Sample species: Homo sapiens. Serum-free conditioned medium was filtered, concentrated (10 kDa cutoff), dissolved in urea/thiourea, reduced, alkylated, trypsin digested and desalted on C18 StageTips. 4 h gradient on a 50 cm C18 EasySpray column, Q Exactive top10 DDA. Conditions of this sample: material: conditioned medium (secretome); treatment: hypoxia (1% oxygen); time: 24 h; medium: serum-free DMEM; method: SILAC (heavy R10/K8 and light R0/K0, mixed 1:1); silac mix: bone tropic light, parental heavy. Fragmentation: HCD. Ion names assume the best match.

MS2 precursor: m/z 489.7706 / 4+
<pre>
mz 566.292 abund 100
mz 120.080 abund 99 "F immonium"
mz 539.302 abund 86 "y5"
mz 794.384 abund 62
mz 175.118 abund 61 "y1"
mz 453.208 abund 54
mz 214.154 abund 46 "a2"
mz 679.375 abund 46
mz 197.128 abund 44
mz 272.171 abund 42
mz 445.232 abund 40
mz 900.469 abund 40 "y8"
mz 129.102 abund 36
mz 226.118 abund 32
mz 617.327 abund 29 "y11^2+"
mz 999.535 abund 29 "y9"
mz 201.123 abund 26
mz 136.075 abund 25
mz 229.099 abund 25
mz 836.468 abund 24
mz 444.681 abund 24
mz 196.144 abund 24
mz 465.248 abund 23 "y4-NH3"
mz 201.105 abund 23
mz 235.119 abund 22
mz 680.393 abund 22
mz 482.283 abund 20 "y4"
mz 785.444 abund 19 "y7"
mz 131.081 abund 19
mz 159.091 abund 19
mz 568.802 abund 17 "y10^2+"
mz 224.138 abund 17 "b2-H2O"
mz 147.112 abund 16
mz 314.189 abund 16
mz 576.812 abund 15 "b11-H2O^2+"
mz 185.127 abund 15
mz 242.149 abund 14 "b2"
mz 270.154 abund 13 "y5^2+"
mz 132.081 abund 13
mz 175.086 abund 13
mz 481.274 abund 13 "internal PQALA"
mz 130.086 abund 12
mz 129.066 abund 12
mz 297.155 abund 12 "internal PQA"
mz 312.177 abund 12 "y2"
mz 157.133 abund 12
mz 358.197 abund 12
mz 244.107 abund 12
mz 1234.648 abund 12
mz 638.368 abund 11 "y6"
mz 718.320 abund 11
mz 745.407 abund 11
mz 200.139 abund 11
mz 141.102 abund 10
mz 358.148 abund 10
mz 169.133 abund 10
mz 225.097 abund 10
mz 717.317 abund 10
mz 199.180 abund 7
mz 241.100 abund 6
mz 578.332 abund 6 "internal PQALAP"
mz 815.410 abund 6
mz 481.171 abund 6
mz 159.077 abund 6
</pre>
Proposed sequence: QLPQALAPHVDFVGGLHR via the M+1 peak [highly likely, 90%]
Intensity explained: 38%
Cleavages seen: 11 of 17
Precursor neutral mass: 1955.053 Da (M+1 peak)
Residues whose order the peaks leave open: Q1-L2, P3-A7, G15-L16